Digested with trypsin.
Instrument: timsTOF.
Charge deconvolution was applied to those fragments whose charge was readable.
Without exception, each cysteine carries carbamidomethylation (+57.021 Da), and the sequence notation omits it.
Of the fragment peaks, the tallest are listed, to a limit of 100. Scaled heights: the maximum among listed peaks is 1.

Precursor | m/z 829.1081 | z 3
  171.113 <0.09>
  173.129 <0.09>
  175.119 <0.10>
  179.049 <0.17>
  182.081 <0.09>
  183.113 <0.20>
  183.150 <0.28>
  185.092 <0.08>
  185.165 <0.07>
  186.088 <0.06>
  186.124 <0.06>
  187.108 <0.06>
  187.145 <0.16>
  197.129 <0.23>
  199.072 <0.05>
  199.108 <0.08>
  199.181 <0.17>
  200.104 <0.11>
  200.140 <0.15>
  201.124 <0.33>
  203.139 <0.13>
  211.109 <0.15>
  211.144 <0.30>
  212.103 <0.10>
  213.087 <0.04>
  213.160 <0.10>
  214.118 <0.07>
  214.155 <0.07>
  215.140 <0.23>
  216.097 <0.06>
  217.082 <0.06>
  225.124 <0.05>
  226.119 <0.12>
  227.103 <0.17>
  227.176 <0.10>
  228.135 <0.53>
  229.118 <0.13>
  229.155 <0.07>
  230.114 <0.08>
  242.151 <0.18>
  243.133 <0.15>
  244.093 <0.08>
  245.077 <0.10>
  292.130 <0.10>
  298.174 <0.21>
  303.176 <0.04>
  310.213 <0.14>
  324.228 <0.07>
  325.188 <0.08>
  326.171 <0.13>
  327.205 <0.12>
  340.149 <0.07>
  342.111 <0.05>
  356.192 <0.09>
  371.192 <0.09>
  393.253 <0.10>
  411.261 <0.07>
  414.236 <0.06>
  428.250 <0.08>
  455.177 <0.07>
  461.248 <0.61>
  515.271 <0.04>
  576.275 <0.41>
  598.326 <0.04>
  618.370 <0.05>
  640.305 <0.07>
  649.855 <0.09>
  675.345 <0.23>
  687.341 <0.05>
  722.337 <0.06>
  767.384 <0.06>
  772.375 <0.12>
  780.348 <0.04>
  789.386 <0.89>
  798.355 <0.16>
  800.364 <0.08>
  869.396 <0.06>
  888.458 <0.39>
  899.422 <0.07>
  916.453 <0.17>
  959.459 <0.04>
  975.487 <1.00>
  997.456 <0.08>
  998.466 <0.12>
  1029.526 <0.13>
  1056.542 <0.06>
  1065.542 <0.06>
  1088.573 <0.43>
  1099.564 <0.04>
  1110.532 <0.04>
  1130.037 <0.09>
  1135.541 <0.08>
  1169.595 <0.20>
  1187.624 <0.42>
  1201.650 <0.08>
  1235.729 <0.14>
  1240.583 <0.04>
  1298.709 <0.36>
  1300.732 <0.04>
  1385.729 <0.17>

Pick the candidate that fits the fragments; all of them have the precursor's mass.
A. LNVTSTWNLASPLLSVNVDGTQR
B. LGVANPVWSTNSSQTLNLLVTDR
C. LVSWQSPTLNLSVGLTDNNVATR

The peptide is LNVTSTWNLASPLLSVNVDGTQR (A). Matched ions (b and y): 19 for A, 2 for B and 3 for C.

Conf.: secure
Ion assignments: 173.129 int(VT-CO), 175.119 y_1, 183.113 int(VT-H2O), 183.150 int(PL-CO), 185.092 int(SP), 186.124 int(NV-CO), 187.108 int(SV), 199.181 int(LL-CO), 200.140 a_2, 201.124 int(VT), 211.109 b_2-NH3, 211.144 int(PL), 212.103 int(TQ-H2O), 214.118 int(NV), 227.176 int(LL), 228.135 b_2, 230.114 int(TQ), 298.174 int(SPL), 303.176 y_2, 324.228 int(PLL), 327.205 b_3, 411.261 int(SPLL), 414.236 int(LSVN), 428.250 b_4, 461.248 y_4, 576.275 y_5, 598.326 b_6-H2O, 649.855 y_12++, 675.345 y_6, 789.386 y_7, 888.458 y_8, 899.422 b_8-NH3, 916.453 b_8, 975.487 y_9, 1029.526 b_9, 1088.573 y_10, 1169.595 b_11-H2O, 1187.624 b_11, 1201.650 y_11, 1298.709 y_12, 1385.729 y_13